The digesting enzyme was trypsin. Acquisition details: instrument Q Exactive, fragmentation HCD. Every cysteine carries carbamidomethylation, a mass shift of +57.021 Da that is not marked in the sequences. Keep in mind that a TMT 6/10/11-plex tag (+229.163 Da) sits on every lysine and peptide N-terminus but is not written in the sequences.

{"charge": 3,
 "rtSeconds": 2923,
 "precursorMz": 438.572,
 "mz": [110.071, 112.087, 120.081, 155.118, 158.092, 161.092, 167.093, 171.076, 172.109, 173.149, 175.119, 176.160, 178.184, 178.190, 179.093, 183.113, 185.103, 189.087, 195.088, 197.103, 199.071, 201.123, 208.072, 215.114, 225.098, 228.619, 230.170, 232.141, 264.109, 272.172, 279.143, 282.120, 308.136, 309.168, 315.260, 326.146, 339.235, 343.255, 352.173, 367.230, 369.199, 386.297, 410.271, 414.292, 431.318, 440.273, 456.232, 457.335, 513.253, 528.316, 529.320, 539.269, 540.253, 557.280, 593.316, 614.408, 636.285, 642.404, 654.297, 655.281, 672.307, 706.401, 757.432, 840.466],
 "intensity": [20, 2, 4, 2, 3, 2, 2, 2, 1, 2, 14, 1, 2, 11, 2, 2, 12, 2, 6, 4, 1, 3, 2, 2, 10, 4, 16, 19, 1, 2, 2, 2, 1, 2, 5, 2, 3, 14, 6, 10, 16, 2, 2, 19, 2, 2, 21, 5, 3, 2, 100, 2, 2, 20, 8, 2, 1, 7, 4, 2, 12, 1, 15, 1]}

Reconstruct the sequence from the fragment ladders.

Converting the precursor at m/z 438.572 (3+) to neutral mass gives 1312.694 Da.

Beginning at water plus a proton (19.018), read the y ions from the C-terminus:
y1 175.119: +156.101 = R
y2 232.141: +57.022 = G
y3 369.199: +137.058 = H
y4 456.232: +87.033 = S
y5 557.280: +101.048 = T
y6 672.307: +115.027 = D
From the last y ion to the whole peptide (MH+): 641.39 = a stretch of undetermined residues

In the b series, reading runs from the N-terminus and begins at a proton (1.007):
b1 343.255: +342.248 = L/I with the terminal +229.16
b2 414.292: +71.037 = A
b3 529.320: +115.028 = D
b4 642.404: +113.084 = L/I
b5 757.432: +115.028 = D

Answer: the peptide is LADIDTSHGR, with calculated mass 1312.694 Da. Telling L from I takes more than these masses.

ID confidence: secure
Ion assignments: 110.071 H immonium | 112.087 R-NH3 immonium | 158.092 y1-NH3 | 161.092 int TS-CO | 167.093 int HG-CO | 171.076 int TS-H2O | 175.119 y1 | 185.103 y3(2+) | 189.087 int TS | 195.088 int HG | 197.103 int SH-CO | 215.114 y2-NH3 | 225.098 int SH | 228.619 y4(2+) | 230.170 cleaved tag | 232.141 y2 | 264.109 int SHG-H2O | 279.143 y5(2+) | 282.120 int SHG | 308.136 int TSH-H2O | 315.260 a1 | 326.146 int TSH | 343.255 b1 | 352.173 y3-NH3 | 369.199 y3 | 386.297 a2 | 414.292 b2 | 456.232 y4 | 529.320 b3 | 539.269 y5-H2O | 540.253 y5-NH3 | 557.280 y5 | 614.408 a4 | 642.404 b4 | 654.297 y6-H2O | 655.281 y6-NH3 | 672.307 y6 | 757.432 b5 | 840.466 b6-H2O